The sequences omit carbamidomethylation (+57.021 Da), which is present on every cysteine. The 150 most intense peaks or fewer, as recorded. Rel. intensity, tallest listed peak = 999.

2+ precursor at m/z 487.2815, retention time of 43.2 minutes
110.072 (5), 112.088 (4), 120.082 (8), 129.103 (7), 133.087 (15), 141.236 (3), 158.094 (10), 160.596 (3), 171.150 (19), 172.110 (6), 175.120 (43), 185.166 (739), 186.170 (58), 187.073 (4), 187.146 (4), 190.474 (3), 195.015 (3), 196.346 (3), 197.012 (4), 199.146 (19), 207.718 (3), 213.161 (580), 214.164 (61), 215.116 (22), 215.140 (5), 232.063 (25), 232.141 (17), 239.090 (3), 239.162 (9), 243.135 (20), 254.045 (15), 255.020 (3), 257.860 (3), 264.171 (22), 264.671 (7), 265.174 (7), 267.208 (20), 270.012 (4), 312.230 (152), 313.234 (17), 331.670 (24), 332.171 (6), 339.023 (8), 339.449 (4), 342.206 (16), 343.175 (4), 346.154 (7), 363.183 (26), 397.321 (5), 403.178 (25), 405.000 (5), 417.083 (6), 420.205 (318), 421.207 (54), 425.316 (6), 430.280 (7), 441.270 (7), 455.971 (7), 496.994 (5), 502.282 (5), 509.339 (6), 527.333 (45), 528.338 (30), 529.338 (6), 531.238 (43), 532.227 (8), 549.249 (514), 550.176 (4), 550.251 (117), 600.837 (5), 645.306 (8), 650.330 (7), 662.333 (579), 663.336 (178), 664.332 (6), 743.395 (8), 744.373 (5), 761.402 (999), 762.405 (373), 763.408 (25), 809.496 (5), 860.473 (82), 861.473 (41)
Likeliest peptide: LVVIEGMGR
P(correct): 0.99
Other possibilities: nothing close
Molecular formula: C42H76N12O12S
Calculated monoisotopic mass: 972.5426 Da
Organism: Homo sapiens
Residues the ladder does not order: none
Marked peaks: y1 = 175.120, y2 = 232.141, y3 = 363.183, y4 = 420.205, y5 = 549.249, y6 = 662.333, y6++ = 331.670, y7 = 761.402, y8 = 860.473, b2 = 213.161, b3 = 312.230, b4 = 425.316, y1-NH3 = 158.094, y2-NH3 = 215.116, y3-NH3 = 346.154, y4-NH3 = 403.178, y5-H2O = 531.238, y5-NH3 = 532.227, y6-NH3 = 645.306, y7-H2O = 743.395, y7-NH3 = 744.373, a2 = 185.166, a4 = 397.321, int(VV-CO) = 171.150, int(EG) = 187.073, int(VV) = 199.146, int(IE-CO) = 215.140, int(IE) = 243.135, int(VIE) = 342.206, int(VVIE) = 441.270, Imm-R-NH3 = 112.088, a2 isotope = 186.170, b2 isotope = 214.164, b3 isotope = 313.234, y6++ isotope = 332.171, y4 isotope = 421.207, y5 isotope = 550.251, y6 isotope = 663.336, y7 isotope = 762.405, y7 2nd isotope = 763.408, y8 isotope = 861.473

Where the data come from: The biological material was derived from Homo sapiens. The data were collected using HCD fragmentation.